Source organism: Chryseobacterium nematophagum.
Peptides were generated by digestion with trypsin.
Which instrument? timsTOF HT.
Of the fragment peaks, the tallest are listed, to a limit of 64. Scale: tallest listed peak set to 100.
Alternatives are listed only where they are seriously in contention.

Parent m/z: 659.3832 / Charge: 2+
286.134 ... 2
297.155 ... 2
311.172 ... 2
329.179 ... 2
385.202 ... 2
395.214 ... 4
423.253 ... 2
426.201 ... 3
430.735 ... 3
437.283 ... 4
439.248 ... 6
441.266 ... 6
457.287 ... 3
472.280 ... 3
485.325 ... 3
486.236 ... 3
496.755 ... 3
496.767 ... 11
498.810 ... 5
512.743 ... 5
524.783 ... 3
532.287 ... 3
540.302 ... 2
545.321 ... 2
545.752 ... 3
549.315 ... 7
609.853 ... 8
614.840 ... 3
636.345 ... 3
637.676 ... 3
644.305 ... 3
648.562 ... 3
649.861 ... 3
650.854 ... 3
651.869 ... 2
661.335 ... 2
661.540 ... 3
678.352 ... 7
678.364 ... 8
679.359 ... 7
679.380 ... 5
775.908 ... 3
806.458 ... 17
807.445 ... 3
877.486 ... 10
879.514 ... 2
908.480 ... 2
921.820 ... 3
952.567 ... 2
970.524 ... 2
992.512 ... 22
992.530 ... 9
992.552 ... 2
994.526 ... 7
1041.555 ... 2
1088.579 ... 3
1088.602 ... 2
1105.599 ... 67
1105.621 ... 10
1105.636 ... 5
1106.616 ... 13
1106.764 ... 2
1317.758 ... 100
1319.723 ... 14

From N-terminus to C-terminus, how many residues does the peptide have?
11 amino acid residues.

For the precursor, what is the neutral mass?
Computed: 1316.752 Da. Method: (m/z − 1.00728) × 2.

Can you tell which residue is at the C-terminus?
Residue: arginine (R).

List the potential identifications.
VILDAKENIFR
Est. probability: 0.99

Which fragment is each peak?
* 311.172 = int. AKE-H2O
* 329.179 = int. AKE
* 395.214 = y6-NH3++
* 423.253 = b4-H2O
* 430.735 = y7-NH3++
* 439.248 = y7++
* 441.266 = b4
* 496.767 = y8++
* 532.287 = y4-NH3
* 549.315 = y4
* 609.853 = y10++
* 650.854 = precursor-NH3++
* 661.335 = y5-NH3
* 678.352 = y5
* 806.458 = y6
* 877.486 = y7
* 992.512 = y8
* 1088.579 = y9-NH3
* 1105.599 = y9
* 1317.758 = precursor

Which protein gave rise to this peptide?
Plasmid pRiA4b Orf3-like domain-containing protein (D1632_07360, A0A3M7L9I8), residues 7 to 17; number of other genes with the same peptide: 1.

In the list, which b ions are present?
b4.

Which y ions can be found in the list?
y4, y5, y6, y7, y8, y9 and y10.